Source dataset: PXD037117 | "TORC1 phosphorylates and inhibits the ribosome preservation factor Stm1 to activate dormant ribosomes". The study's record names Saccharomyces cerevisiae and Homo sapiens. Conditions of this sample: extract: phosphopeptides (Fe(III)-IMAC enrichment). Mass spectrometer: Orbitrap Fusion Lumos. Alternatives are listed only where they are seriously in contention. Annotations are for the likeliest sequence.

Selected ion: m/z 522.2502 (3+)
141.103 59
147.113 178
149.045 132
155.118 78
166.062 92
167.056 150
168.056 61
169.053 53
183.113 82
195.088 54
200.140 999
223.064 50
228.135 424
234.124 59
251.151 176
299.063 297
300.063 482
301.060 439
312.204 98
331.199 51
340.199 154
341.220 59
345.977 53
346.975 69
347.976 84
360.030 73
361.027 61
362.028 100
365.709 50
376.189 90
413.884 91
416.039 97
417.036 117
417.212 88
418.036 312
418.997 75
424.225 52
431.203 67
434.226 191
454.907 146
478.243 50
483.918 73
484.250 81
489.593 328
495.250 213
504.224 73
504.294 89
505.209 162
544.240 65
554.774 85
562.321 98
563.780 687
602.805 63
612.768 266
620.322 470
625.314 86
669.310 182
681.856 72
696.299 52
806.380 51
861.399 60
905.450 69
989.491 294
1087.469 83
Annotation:
ion	m/z
y1	147.113
internal-HG	195.088
a2	200.140
b2	228.135
internal-IH	251.151
y6++	331.199
b3	341.220
y7-H3PO4++	365.709
y4	434.226
prec-H3PO4+++	489.593
y10-H3PO4++	495.250
y10++	544.240
y5	562.321
y11-H3PO4++	563.780
y11++	612.768
y12-H3PO4++	620.322
y12++	669.310
b8-H3PO4	806.380
b9-H3PO4	905.450
y10-H3PO4	989.491
y10	1087.469
Suggested sequence: NIIHGSDS[+79.9663]VKSAEK, 85% or NIIHGS[+79.9663]DSVKSAEK, 10%
Same sequence; the site is what is uncertain.
Matched intensity: 51%
Cleavages seen: 7 of 13
Measured neutral mass: 1563.729 Da